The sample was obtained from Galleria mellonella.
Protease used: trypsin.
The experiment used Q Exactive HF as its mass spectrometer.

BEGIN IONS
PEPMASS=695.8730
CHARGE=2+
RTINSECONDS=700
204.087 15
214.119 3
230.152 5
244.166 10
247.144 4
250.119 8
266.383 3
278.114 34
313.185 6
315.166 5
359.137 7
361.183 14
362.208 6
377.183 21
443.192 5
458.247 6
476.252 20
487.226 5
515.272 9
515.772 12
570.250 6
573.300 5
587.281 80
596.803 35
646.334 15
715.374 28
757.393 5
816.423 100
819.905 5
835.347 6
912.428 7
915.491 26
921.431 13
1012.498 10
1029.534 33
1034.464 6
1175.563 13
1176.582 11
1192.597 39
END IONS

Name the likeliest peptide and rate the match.
1. VVYNVTKPEGER, 99%

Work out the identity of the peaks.
214.119 (int. NV) | 230.152 (int. TK) | 250.119 (int. YN-CO) | 278.114 (int. YN) | 315.166 (int. NVT) | 361.183 (y3) | 362.208 (b3) | 377.183 (int. VYN) | 458.247 (y8++) | 476.252 (b4) | 515.272 (y9++) | 570.250 (y5-NH3) | 587.281 (y5) | 596.803 (y10++) | 646.334 (y11++) | 715.374 (y6) | 816.423 (y7) | 915.491 (y8) | 1012.498 (y9-NH3) | 1029.534 (y9) | 1175.563 (y10-NH3) | 1192.597 (y10)

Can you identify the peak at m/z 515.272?
The ion y9++ gives the peak at m/z 515.272; it corresponds to the last 9 residues (NVTKPEGER), charge 2+.

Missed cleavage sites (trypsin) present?
None.

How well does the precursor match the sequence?
Against the calculated m/z of 695.8699, the error is +4.5 ppm.

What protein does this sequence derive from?
apyrase (Apl, A0A3G1T1Q5), residues 457 to 468; the same sequence is also encoded elsewhere (other genes: 1).